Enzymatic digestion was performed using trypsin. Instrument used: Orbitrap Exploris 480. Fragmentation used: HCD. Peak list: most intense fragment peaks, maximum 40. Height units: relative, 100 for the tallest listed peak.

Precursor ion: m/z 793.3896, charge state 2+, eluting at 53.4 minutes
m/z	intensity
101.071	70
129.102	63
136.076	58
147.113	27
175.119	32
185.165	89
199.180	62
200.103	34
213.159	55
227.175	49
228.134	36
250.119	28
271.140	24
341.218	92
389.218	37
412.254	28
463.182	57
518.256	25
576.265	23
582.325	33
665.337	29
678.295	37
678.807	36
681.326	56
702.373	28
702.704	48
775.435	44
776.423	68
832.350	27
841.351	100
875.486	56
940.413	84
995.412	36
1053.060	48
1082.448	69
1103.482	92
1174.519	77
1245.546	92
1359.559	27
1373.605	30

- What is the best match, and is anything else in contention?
  * IVQAAYVC(+57.02)YENQK: 99%

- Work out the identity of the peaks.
  147.113,y(1)
389.218,y(3)
518.256,y(4)
681.326,y(5)
841.351,y(6)
940.413,y(7)
1103.482,y(8)
1174.519,y(9)
1245.546,y(10)
1373.605,y(11)
213.159,b(2)
341.218,b(3)
412.254,b(4)
129.102,y(1)-H2O
185.165,a(2)
200.103,int QA
228.134,int VQ
271.140,int QAA
101.071,Q immonium
136.076,Y immonium

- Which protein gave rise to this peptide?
  DEAD/DEAH box helicase (HMPREF2531_05336, A0A139KN15, Bacteroides intestinalis), residues 219 to 231; the same sequence is also encoded elsewhere (other genes: 5).

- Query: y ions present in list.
  y1, y3, y4, y5, y6, y7, y8, y9, y10 and y11.

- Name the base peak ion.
  It is y(6) at m/z 841.351: the last 6 residues (CYENQK), charge 1+.